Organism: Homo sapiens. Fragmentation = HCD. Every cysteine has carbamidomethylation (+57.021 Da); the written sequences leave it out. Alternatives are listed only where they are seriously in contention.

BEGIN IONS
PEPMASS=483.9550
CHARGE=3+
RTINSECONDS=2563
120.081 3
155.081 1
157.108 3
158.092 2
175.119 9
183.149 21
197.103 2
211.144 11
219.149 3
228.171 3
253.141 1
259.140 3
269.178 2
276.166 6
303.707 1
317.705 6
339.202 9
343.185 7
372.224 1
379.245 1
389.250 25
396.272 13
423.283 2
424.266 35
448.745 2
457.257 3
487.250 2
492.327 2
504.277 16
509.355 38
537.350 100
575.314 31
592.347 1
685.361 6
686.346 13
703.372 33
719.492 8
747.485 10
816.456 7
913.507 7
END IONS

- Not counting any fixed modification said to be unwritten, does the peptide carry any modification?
  Yes. Present: deamidation on N10.

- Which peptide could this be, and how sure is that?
  #1 RGPILPLQAN[Deamidated]LTR [99%]

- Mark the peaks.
  internal GP (155.081) | y1-H2O (157.108) | y1-NH3 (158.092) | y1 (175.119) | internal PI-CO (183.149) | b2-NH3 (197.103) | internal PI (211.144) | y2-NH3 (259.140) | b5²⁺ (269.178) | y2 (276.166) | b6²⁺ (317.705) | internal PLQ (339.202) | y6-H2O²⁺ (343.185) | y3-NH3 (372.224) | y3 (389.250) | a4 (396.272) | b4 (424.266) | y8-NH3²⁺ (448.745) | y8²⁺ (457.257) | y4-NH3 (487.250) | y4 (504.277) | a5 (509.355) | b5 (537.350) | y5 (575.314) | y6-H2O (685.361) | y6-NH3 (686.346) | y6 (703.372) | a7 (719.492) | b7 (747.485) | y7 (816.456) | y8 (913.507)

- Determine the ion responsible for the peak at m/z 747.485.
  The m/z 747.485 peak is b7, meaning the first 7 residues (RGPILPL), charge 1+.